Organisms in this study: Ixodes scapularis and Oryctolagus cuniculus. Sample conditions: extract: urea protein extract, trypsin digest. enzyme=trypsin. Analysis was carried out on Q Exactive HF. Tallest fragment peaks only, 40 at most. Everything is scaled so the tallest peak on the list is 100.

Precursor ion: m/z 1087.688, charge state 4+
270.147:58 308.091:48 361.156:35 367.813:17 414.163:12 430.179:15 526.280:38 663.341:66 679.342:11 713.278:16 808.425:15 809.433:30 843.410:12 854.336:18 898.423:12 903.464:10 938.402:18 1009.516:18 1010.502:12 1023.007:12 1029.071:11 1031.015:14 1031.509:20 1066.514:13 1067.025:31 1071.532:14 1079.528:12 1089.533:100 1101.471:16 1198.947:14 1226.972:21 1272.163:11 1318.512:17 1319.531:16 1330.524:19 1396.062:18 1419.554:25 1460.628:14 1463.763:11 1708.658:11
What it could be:
1. TC[+57.0215]VSSSC[+57.0215]AEATC[+57.0215]DKPQIGPQC[+57.0215]TSDC[+57.0215]QTGC[+57.0215]YC[+57.0215]DHGFFR [probable]
PTMs: carbamidomethylation on C2, carbamidomethylation on C7, carbamidomethylation on C12, carbamidomethylation on C21, carbamidomethylation on C25, carbamidomethylation on C29 and carbamidomethylation on C31 | Elemental formula: C173H263N53O65S7 | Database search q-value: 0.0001 | Protein match: Secreted cysteine rich protein, putative (8038126, B7QA06) | Species: Ixodes scapularis | Order taken from the database: T1-V3, S4-K14, P15-I17, G18-D24, C25-Q26, G28-C29, C31-D32, G34-R37
Marked peaks:
270.147 58 ?
308.091 48 ?
361.156 35 b3
367.813 17 ?
414.163 12 ?
430.179 15 b4-H2O
526.280 38 y4
663.341 66 y5
679.342 11 ?
713.278 16 ?
808.425 15 ?
809.433 30 ?
843.410 12 ?
854.336 18 y13(2+)
898.423 12 ?
903.464 10 ?
938.402 18 y7
1009.516 18 ?
1010.502 12 ?
1023.007 12 ?
1029.071 11 ?
1031.015 14 ?
1031.509 20 ?
1066.514 13 ?
1067.025 31 ?
1071.532 14 ?
1079.528 12 ?
1089.533 100 ?
1101.471 16 y8
1198.947 14 ?
1226.972 21 y20(2+)
1272.163 11 ?
1318.512 17 y10
1319.531 16 ?
1330.524 19 ?
1396.062 18 y23(2+)
1419.554 25 y11
1460.628 14 ?
1463.763 11 ?
1708.658 11 ?